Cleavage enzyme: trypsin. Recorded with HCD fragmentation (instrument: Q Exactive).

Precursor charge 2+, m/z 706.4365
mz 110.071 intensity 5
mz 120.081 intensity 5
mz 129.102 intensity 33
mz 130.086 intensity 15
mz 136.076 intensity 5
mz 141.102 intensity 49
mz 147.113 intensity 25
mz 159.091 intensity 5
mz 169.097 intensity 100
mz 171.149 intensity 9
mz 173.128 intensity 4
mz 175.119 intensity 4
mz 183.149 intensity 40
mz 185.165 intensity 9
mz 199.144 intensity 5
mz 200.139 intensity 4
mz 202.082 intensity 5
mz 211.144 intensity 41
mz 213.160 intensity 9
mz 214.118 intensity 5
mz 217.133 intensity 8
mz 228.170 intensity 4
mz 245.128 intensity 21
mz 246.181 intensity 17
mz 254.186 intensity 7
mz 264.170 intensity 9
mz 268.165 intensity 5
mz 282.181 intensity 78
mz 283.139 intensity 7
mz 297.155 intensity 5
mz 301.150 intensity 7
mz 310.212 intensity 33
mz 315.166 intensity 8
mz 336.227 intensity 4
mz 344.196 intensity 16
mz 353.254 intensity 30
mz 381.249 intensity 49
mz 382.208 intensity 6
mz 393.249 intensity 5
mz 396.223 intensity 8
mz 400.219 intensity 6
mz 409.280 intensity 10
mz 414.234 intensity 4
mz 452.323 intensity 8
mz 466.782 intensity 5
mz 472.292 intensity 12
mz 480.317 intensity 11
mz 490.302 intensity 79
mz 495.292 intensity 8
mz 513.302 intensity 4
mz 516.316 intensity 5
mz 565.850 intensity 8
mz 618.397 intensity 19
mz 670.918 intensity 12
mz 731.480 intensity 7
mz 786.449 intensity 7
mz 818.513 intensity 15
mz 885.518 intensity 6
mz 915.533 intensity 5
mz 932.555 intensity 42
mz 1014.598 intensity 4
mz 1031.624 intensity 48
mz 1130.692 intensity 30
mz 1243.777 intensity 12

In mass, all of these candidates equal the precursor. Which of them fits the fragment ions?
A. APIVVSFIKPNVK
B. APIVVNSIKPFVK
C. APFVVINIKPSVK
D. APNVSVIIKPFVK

Final answer: B, APIVVNSIKPFVK.

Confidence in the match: 99%
Peak identities:
169.097 → b2
490.302 → y4
282.181 → b3
381.249 → b4
141.102 → a2
1031.624 → y9
932.555 → y8
211.144 → PI internal
183.149 → PI-CO internal
129.102 → y1-H2O
310.212 → PIV internal
353.254 → a4
1130.692 → y10
147.113 → y1
245.128 → PF internal
618.397 → y5
246.181 → y2
344.196 → PFV internal
818.513 → y7
130.086 → y1-NH3
472.292 → y4-H2O
1243.777 → y11
670.918 → y12++
480.317 → b5
409.280 → PIVV internal
264.170 → b3-H2O
213.160 → IV internal
185.165 → IV-CO internal
171.149 → VV-CO internal
452.323 → a5
565.850 → y10++
217.133 → PF-CO internal
315.166 → NSI internal
283.139 → VNS-H2O internal
731.480 → y6
301.150 → VNS internal
254.186 → a3
400.219 → VVNS internal
199.144 → VV internal
120.081 → imm. F
202.082 → NS internal
297.155 → NSI-H2O internal
214.118 → VN internal
393.249 → y3
915.533 → y8-NH3
516.316 → y9++
466.782 → y8++
1014.598 → y9-NH3
414.234 → VNSI internal
228.170 → y2-H2O